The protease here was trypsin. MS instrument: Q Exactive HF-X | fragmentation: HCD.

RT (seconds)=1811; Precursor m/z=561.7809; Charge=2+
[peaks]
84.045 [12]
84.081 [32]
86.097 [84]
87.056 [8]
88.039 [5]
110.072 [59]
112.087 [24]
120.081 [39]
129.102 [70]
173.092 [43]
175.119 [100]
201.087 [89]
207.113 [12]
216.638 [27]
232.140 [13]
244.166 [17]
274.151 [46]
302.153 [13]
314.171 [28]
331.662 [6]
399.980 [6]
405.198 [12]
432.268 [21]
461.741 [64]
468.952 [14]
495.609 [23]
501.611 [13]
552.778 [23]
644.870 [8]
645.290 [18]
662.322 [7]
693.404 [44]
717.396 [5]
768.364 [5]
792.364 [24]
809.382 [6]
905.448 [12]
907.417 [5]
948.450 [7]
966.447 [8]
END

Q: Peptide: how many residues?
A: 9 residues in total.

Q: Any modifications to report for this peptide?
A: No, there is none to report.

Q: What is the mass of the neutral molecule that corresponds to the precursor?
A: Taking the proton mass 1.00728 off the m/z and then multiplying by 2 gives 1121.547 Da.

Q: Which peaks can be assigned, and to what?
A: {"175.12": "y1", "432.27": "y3", "274.15": "y4++", "662.32": "y5", "331.66": "y5++", "405.20": "y6++", "461.74": "y7++", "201.09": "b2", "314.17": "b3", "948.45": "b8", "645.29": "y5-NH3", "792.36": "y6-NH3", "905.45": "y7-NH3", "173.09": "a2", "552.78": "prec-H2O++", "84.05": "E-H2O immonium", "86.10": "L/I immonium", "88.04": "D immonium", "112.09": "R-NH3 immonium", "120.08": "F immonium"}

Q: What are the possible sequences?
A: AELFDDTRR, 99%

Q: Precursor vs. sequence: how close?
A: The theoretical m/z is 561.7805, which gives an error of +0.6 ppm.

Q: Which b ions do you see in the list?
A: b2, b3 and b8.

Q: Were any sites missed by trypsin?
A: Yes, 1; the enzyme did not cut after R8.

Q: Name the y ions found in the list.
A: y1, y3, y4, y5, y6 and y7.